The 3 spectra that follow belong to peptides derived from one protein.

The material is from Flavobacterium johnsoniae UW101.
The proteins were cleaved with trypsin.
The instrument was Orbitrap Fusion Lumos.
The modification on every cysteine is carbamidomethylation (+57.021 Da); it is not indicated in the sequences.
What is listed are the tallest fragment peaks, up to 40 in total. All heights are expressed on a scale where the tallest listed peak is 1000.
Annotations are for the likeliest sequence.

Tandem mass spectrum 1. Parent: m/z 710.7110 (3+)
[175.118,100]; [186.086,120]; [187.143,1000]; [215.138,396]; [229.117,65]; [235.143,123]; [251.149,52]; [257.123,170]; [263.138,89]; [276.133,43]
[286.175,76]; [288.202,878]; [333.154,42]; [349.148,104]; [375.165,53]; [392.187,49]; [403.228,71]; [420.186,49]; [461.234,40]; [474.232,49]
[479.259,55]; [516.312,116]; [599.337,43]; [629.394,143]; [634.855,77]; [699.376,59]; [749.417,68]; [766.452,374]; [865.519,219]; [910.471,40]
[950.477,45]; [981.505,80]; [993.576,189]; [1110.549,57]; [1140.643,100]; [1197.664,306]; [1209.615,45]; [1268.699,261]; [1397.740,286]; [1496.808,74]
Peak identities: 175.118 (y1), 288.202 (y2), 403.228 (y3), 516.312 (y4), 629.394 (y5), 766.452 (y6), 865.519 (y7), 993.576 (y8), 1140.643 (y9), 1197.664 (y10), 599.337 (y10++), 1268.699 (y11), 634.855 (y11++), 1397.740 (y12), 699.376 (y12++), 1496.808 (y13), 215.138 (b2), 286.175 (b3), 749.417 (y6-NH3), 187.143 (a2), 186.086 (GQ internal), 229.117 (VE internal), 235.143 (YV-CO internal), 251.149 (HI internal), 257.123 (AGQ internal), 263.138 (YV internal), 276.133 (FQ internal), 333.154 (GFQ internal), 349.148 (GQY internal), 420.186 (AGQY internal), 479.259 (HILD internal)
Call: TLAGQYVEAGFQVHILDLR - 0.99

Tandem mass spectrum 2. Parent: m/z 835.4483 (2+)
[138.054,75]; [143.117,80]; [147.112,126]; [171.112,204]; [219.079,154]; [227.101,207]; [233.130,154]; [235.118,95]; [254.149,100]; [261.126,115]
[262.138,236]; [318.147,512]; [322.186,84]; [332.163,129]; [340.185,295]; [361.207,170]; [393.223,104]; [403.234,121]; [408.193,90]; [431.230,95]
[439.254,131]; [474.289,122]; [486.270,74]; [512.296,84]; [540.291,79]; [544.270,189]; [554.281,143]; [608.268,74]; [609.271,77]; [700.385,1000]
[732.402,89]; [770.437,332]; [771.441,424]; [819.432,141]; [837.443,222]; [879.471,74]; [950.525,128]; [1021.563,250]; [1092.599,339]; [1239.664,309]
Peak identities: 147.112 (y1), 262.138 (y2), 361.207 (y3), 474.289 (y4), 700.385 (y6), 837.443 (y7), 950.525 (y8), 1021.563 (y9), 1092.599 (y10), 1239.664 (y11), 171.112 (b2), 318.147 (b3), 431.230 (b4), 819.432 (y7-H2O), 254.149 (b3-CH4SO), 143.117 (a2), 403.234 (a4), 219.079 (AM[+15.9949] internal), 227.101 (PE internal), 233.130 (M[+15.9949]L-CO internal), 235.118 (HP internal), 261.126 (M[+15.9949]L internal), 322.186 (ALH internal), 332.163 (AM[+15.9949]L internal), 340.185 (PEI internal), 393.223 (AALH internal), 408.193 (M[+15.9949]LF internal), 439.254 (PEIV internal), 554.281 (PEIVD internal)
Call: VAM[+15.9949]LFAALHPEIVDK - 0.99

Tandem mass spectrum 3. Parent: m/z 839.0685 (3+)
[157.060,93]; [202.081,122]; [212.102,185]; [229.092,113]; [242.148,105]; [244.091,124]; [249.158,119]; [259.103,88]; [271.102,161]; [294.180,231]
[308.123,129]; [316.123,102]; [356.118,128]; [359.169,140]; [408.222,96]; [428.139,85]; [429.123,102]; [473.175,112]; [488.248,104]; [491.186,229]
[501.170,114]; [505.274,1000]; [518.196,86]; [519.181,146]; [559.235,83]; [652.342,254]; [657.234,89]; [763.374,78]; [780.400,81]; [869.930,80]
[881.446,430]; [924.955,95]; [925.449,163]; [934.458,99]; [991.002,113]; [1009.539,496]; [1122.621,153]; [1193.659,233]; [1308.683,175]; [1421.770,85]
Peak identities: 294.180 (y2), 408.222 (y3), 505.274 (y4), 652.342 (y5), 780.400 (y6), 881.446 (y7), 1009.539 (y8), 1122.621 (y9), 1193.659 (y10), 1308.683 (y11), 1421.770 (y12), 869.930 (y15++), 229.092 (b3), 316.123 (b4), 488.248 (y4-NH3), 763.374 (y6-NH3), 924.955 (y16-H2O++), 925.449 (y16-NH3++), 356.118 (b5-NH3), 518.196 (b6-H2O), 519.181 (b6-NH3), 202.081 (NS internal), 212.102 (PN internal), 242.148 (IQ internal), 244.091 (QD internal), 259.103 (GNS internal), 308.123 (SGY internal), 359.169 (FPN internal)
Call: GGNSGYIQDSDLDAIKTQFPNFK - 0.99

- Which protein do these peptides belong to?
  Peptidase family S33-like protein (Fjoh_1699, A5FJ84).

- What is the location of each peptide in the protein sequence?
  TLAGQYVEAGFQVHILDLR (28-46), VAMLFAALHPEIVDK (89-103), GGNSGYIQDSDLDAIKTQFPNFK (203-225).

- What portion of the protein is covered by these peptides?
  Covered: 57 of 254 residues = 22%.